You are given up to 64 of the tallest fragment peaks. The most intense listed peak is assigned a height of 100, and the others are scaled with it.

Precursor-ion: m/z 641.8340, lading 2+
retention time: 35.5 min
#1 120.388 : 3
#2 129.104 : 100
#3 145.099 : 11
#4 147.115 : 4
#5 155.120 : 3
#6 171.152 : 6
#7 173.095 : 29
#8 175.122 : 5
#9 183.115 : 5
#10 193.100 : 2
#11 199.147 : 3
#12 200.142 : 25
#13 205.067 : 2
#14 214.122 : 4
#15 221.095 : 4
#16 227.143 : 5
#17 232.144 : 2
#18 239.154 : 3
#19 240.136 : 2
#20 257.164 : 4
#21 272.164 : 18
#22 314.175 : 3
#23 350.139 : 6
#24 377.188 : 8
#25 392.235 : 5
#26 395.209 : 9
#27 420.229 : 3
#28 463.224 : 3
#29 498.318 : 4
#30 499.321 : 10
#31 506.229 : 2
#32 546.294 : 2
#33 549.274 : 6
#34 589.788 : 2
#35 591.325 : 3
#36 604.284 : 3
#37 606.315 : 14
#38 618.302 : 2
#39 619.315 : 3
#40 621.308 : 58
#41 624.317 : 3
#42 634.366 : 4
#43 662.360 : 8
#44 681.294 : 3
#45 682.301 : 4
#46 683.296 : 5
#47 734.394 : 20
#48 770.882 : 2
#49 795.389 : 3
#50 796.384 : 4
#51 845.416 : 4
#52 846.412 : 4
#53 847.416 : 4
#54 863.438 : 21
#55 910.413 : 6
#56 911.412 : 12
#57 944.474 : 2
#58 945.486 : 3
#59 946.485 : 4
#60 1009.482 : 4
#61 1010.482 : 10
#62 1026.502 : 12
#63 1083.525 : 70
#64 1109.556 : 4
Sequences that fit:
1. AKGYEIPEYGR, high
PTMs: none
Calculated monoisotopic mass: 1281.6354 Da
Measured neutral mass: 1281.653 Da
Stretches of unproven order: P7-E8
What each peak is:
y1	175.122
b2-NH3	183.115
internal GY-CO	193.100
b2	200.142
internal GY	221.095
y2	232.144
b3-H2O	239.154
b3-NH3	240.136
b3	257.164
internal GYE	350.139
a4	392.235
y3	395.209
b4	420.229
internal GYEI	463.224
b5	549.274
y5-NH3	604.284
y10 2+	606.315
y5	621.308
a6	634.366
b6	662.360
y6	734.394
y7-NH3	846.412
y7	863.438
y8-NH3	1009.482
y8	1026.502
y9	1083.525

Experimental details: Recorded for this sample: material: bacterial cells; medium: meat simulation medium; time: exponential growth phase. Peptides were produced with trypsin as the protease. Tandem mass spectra were obtained on Q Exactive HF-X by means of HCD fragmentation.